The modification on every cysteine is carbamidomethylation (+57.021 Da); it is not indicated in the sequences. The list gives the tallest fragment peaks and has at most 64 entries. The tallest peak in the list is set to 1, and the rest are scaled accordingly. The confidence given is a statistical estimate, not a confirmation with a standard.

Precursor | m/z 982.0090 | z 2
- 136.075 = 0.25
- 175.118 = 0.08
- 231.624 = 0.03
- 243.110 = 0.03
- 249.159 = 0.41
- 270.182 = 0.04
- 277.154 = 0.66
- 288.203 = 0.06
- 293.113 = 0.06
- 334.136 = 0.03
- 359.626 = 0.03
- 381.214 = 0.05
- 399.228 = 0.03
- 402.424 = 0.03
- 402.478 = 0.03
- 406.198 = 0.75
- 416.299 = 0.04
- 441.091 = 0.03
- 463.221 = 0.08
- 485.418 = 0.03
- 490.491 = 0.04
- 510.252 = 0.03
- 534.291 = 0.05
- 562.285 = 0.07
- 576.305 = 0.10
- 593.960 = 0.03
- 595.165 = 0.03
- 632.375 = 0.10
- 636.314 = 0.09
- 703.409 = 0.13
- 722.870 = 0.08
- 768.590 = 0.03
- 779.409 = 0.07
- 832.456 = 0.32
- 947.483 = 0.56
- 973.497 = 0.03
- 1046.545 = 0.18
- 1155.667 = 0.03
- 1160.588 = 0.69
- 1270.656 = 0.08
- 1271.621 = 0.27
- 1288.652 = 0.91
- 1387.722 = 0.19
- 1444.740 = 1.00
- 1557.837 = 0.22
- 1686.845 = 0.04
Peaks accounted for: y1 +R at 175.118, y2 +L at 288.203, y3 +K at 416.299, y5 +SE at 632.375, y6 +A at 703.409, y7 +E at 832.456, y8 +D at 947.483, y9 +V at 1046.545, y10 +N at 1160.588, y11 +Q at 1288.652, y12 +V at 1387.722, y13 +G at 1444.740, y13 2+ at 722.870, y14 +L at 1557.837, y14 2+ at 779.409, y15 +E at 1686.845, b2 +LY at 277.154, b3 +E at 406.198, b5 +LG at 576.305, y11-H2O at 1270.656, y11-NH3 at 1271.621, y11-NH3 2+ at 636.314, a2 at 249.159, precursor-NH3 2+ at 973.497, internal QN at 243.110, internal LGV at 270.182, internal YE at 293.113, internal YELG at 463.221, imm. Y at 136.075
Top candidate: LYELGVQNVDEASEKLR
ID confidence: very high
Calculated mass: 1962.0058 Da; Bonds covered: 14 of 16; Protein match: DNA-directed RNA polymerase subunit beta (rpoB, A0A060HG39); Location: 457-473; Taxon: Nitrososphaera viennensis; Neutral mass: 1962.003 Da; Residues the ladder does not order: L1-Y2, S13-E14

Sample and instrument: Sample organism: Nitrososphaera viennensis EN76. Conditions of this sample: strain: EN76; material: cells; treatment: copper limitation (TETA chelator); time: 13 days; extract: TRIzol protein extract. Enzyme used for proteolysis: trypsin. MS/MS acquired on Q Exactive Plus. These are deconvoluted peaks, so an ion of higher charge, the precursor included, can appear at its 1+ m/z.